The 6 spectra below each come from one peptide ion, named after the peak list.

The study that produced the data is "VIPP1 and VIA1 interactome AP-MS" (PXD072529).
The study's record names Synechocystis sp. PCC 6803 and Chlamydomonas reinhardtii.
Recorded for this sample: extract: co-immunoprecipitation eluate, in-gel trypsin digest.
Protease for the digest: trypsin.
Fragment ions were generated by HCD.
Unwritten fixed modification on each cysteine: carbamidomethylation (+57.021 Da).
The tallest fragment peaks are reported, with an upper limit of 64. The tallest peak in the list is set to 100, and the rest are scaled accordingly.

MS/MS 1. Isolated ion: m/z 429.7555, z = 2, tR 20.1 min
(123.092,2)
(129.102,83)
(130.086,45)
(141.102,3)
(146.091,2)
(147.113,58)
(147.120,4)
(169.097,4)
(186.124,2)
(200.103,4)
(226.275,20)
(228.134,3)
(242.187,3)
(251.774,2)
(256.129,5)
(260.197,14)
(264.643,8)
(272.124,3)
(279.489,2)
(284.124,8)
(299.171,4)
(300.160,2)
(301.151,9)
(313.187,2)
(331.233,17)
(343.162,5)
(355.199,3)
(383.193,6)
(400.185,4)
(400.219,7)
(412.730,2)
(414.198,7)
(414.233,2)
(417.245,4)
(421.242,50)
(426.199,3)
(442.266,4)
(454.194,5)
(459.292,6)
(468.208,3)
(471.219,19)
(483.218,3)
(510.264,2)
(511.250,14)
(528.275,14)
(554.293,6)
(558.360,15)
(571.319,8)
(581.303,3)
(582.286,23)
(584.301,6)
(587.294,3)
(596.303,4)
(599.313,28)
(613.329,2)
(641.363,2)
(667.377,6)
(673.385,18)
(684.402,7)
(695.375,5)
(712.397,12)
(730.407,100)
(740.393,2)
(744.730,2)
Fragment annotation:
- y1, 147.11
- y2, 260.20
- y3, 331.23
- y4, 459.29
- y5, 558.36
- y6, 673.39
- y7, 730.41
- b2, 186.12
- b3, 301.15
- b4, 400.22
- b5, 528.28
- b5(2+), 264.64
- b6, 599.31
- b6(2+), 300.16
- b7, 712.40
- y1-H2O, 129.10
- y1-NH3, 130.09
- y2-H2O, 242.19
- y4-NH3, 442.27
- b2-NH3, 169.10
- b3-NH3, 284.12
- b4-NH3, 383.19
- b5-H2O, 510.26
- b5-NH3, 511.25
- b5-NH3(2+), 256.13
- b6-H2O, 581.30
- b6-NH3, 582.29
- b7-NH3, 695.38
- a6, 571.32
- a7, 684.40
- parent-NH3(2+), 421.24
- internal QA, 200.10
- internal VQ, 228.13
- internal GDV, 272.12
- internal VQA, 299.17
- internal QAL, 313.19
- internal DVQ, 343.16
- internal GDVQ, 400.19
- internal DVQA, 414.20
Top candidate: KGDVQALK
Est. probability: 99%
Protein's organism: Chlamydomonas reinhardtii
Order not fixed by the main ion series: none

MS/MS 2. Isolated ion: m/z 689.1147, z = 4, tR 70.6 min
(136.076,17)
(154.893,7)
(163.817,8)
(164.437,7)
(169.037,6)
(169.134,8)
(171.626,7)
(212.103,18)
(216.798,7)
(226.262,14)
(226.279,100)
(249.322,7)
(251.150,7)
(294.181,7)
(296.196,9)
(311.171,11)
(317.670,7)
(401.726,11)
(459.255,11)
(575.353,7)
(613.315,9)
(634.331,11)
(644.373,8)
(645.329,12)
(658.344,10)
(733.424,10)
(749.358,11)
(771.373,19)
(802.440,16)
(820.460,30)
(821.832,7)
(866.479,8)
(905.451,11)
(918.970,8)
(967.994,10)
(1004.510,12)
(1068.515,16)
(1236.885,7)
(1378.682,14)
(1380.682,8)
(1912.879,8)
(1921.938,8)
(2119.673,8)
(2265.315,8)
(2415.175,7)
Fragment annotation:
- y5, 634.33
- y5(2+), 317.67
- y6, 749.36
- y8, 905.45
- y9, 1068.52
- y12, 1378.68
- y13(2+), 771.37
- y16(2+), 918.97
- y17(3+), 645.33
- b5, 575.35
- b7, 733.42
- b8, 820.46
- b9(2+), 459.26
- y9-CH4SO, 1004.51
- b6-H2O, 644.37
- b8-H2O, 802.44
- b8-H2O(2+), 401.73
- internal PN, 212.10
- internal PPV, 294.18
- internal PVV, 296.20
- internal PNV, 311.17
- imm Y, 136.08
Top candidate: KVYLASASPPVVYPNVYGVDM[Oxidation]PSRK
Est. probability: 90%
Protein's organism: Chlamydomonas reinhardtii
Order not fixed by the main ion series: K1-A5, S6-A7, P10-V12, P14-V16, G18-V19, M21-K25

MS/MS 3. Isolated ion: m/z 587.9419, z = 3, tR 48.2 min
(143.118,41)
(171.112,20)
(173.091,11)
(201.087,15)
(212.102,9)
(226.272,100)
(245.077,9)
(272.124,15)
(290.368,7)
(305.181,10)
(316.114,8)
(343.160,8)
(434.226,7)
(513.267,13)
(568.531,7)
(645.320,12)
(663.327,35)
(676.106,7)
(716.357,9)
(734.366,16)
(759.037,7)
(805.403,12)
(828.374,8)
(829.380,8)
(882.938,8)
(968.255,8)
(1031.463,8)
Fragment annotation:
- y3, 305.18
- y4, 434.23
- y7, 663.33
- y8, 734.37
- y9, 805.40
- b2, 171.11
- b6, 513.27
- b9, 828.37
- y7-H2O, 645.32
- y8-H2O, 716.36
- y11-H2O, 1031.46
- a2, 143.12
- internal TA, 173.09
- internal AE, 201.09
- internal DE, 245.08
- internal AEA, 272.12
- internal EAD, 316.11
- internal AEAA, 343.16
Top candidate: AVAEAAEADEAAGTAEASK
Est. probability: 90%
Protein's organism: Chlamydomonas reinhardtii
Order not fixed by the main ion series: A1-V2, A3-A6, E7-D9, G13-A15, A17-K19

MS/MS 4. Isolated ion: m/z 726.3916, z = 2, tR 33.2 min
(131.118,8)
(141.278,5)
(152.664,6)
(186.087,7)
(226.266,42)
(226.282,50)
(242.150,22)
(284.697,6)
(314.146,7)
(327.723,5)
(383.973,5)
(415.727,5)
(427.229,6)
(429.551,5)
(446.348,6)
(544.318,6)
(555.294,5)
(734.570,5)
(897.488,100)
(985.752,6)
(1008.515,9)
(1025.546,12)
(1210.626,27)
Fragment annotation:
- y5, 544.32
- y8, 897.49
- y9, 1025.55
- y11, 1210.63
- b2, 242.15
- b4, 427.23
- y9-NH3, 1008.52
- internal QG, 186.09
- internal QGQ, 314.15
Top candidate: LQGQQPQQLQAGR
Est. probability: 90%
Protein's organism: Chlamydomonas reinhardtii
Order not fixed by the main ion series: L1-Q2, G3-Q4, P6-Q8, L9-R13

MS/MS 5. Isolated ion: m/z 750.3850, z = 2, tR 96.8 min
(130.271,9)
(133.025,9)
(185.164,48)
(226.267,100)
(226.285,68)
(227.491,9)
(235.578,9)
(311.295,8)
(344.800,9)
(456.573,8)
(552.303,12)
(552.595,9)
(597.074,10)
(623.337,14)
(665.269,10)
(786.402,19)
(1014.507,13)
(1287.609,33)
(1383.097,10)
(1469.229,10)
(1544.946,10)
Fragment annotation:
- y4, 552.30
- y5, 623.34
- y6, 786.40
- y8, 1014.51
- y11, 1287.61
- a2, 185.16
Top candidate: VLGTDDLYAYLEK
Est. probability: 90%
Protein's organism: Chlamydomonas reinhardtii
Order not fixed by the main ion series: V1-L2, G3-D5, D6-L7, Y10-K13

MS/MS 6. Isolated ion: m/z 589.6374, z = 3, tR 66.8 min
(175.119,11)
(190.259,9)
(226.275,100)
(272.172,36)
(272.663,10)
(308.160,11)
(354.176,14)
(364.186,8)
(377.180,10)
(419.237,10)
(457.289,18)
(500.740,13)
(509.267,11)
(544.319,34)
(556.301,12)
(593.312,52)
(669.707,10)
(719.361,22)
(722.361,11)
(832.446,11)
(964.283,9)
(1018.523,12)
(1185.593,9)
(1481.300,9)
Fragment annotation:
- y1, 175.12
- y2, 272.17
- y3, 419.24
- y4, 556.30
- y5, 719.36
- y6, 832.45
- y8(2+), 509.27
- y10(2+), 593.31
- b3-NH3, 308.16
- internal PAGQ, 354.18
Top candidate: NPIAGEPAGQIYHFPR
Est. probability: 99%
Protein's organism: Chlamydomonas reinhardtii
Order not fixed by the main ion series: N1-E6, P7-A8, G9-Q10